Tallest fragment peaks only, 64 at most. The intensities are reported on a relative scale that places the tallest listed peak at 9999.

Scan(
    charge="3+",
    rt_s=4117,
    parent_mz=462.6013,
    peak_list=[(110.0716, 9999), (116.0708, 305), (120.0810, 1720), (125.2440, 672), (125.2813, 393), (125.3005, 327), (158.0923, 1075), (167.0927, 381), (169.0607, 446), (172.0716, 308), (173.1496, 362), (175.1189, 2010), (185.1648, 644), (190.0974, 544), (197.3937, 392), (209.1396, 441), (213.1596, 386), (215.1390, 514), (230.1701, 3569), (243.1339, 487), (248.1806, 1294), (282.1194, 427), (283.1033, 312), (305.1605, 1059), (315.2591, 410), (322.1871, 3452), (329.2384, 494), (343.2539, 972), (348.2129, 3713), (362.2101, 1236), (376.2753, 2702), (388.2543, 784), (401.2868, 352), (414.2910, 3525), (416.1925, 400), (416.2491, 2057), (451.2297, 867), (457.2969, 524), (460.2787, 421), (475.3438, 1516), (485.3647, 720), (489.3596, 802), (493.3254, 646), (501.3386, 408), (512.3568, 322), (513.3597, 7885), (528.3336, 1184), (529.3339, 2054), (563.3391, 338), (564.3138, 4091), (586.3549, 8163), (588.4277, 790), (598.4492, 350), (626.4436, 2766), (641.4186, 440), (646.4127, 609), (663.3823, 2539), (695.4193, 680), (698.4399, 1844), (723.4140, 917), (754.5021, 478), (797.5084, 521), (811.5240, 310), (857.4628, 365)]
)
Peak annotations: 175.1189: y1+ | 322.1871: y2+ | 451.2297: y3+ | 564.3138: y4+ | 663.3823: y5+ | 857.4628: y7+ | 416.2491: b1+ | 529.3339: b2+ | 586.3549: b3+ | 723.4140: b4+ | 362.2101: b4++ | 158.0923: y1-NH3+ | 305.1605: y2-NH3+ | 388.2543: a1+ | 501.3386: a2+ | 695.4193: a4+ | 185.1648: VL-CO internal | 213.1596: VL internal | 215.1390: LE-CO internal | 243.1339: LE internal | 110.0716: imm. H | 120.0810: imm. F | 230.1701: intact tag
Interpretation: (tmt)-WLGHVLEFR (high, 99%)
Formula: C64[13C]4H101N16[15N]O14; Calculated monoisotopic mass: 1384.7818 Da; Precursor mass error: +0.2 ppm; Source protein: 7-alpha-hydroxycholest-4-en-3-one 12-alpha-hydroxylase-like (LOC115549671, A0A8C4ZS55); Location: 42-50; Species: Gadus morhua; Precursor neutral mass: 1384.782 Da

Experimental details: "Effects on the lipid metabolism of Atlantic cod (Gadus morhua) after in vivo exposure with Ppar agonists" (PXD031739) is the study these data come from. The sample was sourced from Gadus morhua. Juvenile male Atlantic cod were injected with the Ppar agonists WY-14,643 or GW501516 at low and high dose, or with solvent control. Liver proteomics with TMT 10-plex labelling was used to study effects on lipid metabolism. Recorded for this sample: material: liver. The sample was digested using trypsin. Instrument: Q Exactive; fragmentation: HCD.